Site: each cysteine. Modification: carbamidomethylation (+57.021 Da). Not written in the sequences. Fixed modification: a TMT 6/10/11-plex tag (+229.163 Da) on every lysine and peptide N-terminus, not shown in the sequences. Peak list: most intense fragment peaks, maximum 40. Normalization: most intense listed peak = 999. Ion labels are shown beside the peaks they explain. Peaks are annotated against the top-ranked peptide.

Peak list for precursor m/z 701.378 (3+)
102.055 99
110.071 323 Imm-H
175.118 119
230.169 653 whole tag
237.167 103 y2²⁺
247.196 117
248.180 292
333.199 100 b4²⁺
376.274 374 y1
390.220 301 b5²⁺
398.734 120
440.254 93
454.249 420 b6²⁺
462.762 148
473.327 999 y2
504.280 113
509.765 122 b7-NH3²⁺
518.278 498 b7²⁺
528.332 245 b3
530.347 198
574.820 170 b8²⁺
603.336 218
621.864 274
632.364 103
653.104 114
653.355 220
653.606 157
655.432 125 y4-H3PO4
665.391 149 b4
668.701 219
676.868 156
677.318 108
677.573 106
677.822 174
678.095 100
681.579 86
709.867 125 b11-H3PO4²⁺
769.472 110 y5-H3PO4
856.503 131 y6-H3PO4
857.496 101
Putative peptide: NLAHNQQLSNS(+79.97)LPK - 98%
Calculated mass: 2101.1087 Da; Protein match: Eukaryotic elongation factor 2 kinase (eef2k, E7F318); Position in protein: 70-83; Neutral mass: 2101.112 Da; Order not shown by the fragments: N1-A3, S9-L12

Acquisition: The biological source of the sample is Danio rerio. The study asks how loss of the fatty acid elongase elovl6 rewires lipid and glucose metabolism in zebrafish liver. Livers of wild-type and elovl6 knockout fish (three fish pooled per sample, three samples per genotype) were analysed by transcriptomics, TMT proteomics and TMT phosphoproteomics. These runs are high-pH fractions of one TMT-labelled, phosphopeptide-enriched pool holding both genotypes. Experimental condition: material: liver; extract: IMAC phosphopeptide enrichment; tmt mix: wild type and elovl6 knockout livers. Enzymatic digestion was performed using trypsin. Which instrument and fragmentation? Q Exactive Plus and HCD.